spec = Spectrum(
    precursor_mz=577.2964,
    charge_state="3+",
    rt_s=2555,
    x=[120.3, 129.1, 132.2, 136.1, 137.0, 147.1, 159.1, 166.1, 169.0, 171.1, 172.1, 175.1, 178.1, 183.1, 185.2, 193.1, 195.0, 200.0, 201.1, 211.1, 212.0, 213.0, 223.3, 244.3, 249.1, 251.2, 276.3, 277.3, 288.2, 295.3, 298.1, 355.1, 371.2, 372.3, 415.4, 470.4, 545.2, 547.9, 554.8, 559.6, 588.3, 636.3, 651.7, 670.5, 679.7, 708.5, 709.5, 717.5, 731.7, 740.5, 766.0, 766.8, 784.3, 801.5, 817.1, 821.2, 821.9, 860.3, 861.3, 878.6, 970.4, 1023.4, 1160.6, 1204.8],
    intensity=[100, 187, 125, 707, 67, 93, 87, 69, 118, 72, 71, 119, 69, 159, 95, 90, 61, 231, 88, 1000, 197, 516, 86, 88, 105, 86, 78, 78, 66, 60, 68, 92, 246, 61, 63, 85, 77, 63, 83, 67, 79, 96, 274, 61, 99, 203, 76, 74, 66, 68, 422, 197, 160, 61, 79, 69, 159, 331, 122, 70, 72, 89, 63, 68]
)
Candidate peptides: {"AQDGGPPHWNSLVPVR": 0.99}
Error: -1.3 ppm | Explained intensity: 28% | Backbone bonds with an ion: 12 of 15 | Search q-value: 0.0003 | Neutral mass: 1728.867 Da
Marked peaks:
imm(W): 159.1
y1: 175.1
b2-17: 183.1
b2: 200.0
b3-17: 298.1
b4-17: 355.1
y3: 371.2
y4: 470.4
y9^2+: 554.8
y11^2+: 651.7
y6: 670.5
y12^2+: 679.7
y13^2+: 708.5
y14^2+: 766.0
y7: 784.3
y8: 970.4
y10: 1204.8

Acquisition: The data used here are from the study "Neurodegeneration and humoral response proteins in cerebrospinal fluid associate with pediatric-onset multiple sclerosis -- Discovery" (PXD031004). Organism(s): Homo sapiens. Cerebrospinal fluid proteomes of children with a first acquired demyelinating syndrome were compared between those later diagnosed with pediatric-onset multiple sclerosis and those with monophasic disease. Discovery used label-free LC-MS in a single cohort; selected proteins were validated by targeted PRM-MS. Conditions of this sample: material: cerebrospinal fluid; time: first demyelinating attack. Digestion of the proteins employed trypsin. Mass spectrometer: Orbitrap Fusion. Expect fragment mass errors of up to 0.5 m/z.